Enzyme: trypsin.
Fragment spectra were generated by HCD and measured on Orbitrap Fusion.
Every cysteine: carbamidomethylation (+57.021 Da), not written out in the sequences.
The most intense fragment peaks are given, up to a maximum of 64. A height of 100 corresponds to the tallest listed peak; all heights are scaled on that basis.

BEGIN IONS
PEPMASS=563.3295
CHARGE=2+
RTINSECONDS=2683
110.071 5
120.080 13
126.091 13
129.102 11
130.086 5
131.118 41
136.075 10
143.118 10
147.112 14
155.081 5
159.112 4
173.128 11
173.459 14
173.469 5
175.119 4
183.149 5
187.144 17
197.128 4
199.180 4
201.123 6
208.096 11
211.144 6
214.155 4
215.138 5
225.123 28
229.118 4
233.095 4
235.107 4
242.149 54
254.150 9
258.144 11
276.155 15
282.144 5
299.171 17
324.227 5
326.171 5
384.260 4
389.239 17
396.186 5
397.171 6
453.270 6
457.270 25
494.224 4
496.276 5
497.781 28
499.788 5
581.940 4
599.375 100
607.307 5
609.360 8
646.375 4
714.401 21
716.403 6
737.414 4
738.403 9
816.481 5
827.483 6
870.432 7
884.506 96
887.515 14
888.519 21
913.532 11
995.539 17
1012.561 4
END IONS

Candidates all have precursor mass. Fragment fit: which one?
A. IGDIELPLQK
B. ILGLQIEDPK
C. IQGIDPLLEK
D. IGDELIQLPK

C

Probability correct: 99%
Marked peaks: {"y1-18": 129.102, "y1-17": 130.086, "y1": 147.112, "int PL-28": 183.149, "int ID-28": 201.123, "int PL": 211.144, "a2": 214.155, "b2-17": 225.123, "int ID": 229.118, "b2": 242.149, "y2-18": 258.144, "y2": 276.155, "b3-17": 282.144, "b3": 299.171, "int PLL": 324.227, "int IDP": 326.171, "y3": 389.239, "int PLLE": 453.270, "y9-18^2": 497.781, "y5": 599.375, "b6-17": 607.307, "y6": 714.401, "b7": 737.414, "y7": 827.483, "y8": 884.506, "y9-17": 995.539, "y9": 1012.561}